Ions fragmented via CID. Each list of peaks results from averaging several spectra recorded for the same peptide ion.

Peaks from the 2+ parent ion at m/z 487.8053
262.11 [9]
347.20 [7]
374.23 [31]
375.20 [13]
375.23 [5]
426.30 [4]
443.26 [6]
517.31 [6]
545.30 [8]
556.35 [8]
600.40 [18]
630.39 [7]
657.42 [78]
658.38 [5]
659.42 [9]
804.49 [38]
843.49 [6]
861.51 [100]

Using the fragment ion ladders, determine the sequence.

The precursor is at m/z 487.8053, its charge is 2+, and its neutral mass is 973.596 Da.

y series, C-terminal residue first, counted from water plus a proton (19.018):
y ion 374.23: +355.21 = a gap, not read here
y ion 600.40: +226.17 = possibly L/I + L/I
y ion 657.42: +57.02 = G
y ion 804.49: +147.07 = F
y ion 861.51: +57.02 = G
Spacing between the final y ion and MH+: 113.09 = L/I

These steps get as far as LGFG[226.17][355.21], leaving the gaps open. Each L may be isoleucine.

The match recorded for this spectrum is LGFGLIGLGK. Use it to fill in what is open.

The gap of 226.17 is LI, calculated 226.168.
The gap of 355.21 is GLGK, calculated 355.222.
Its calculated mass is 973.596 Da, and the precursor gives 973.596.

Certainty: firm
Marked peaks: 262.11 -> GFG internal, 347.20 -> a4, 374.23 -> y4, 375.20 -> b4, 375.23 -> y4+i, 600.40 -> y6, 657.42 -> y7, 804.49 -> y8, 861.51 -> y9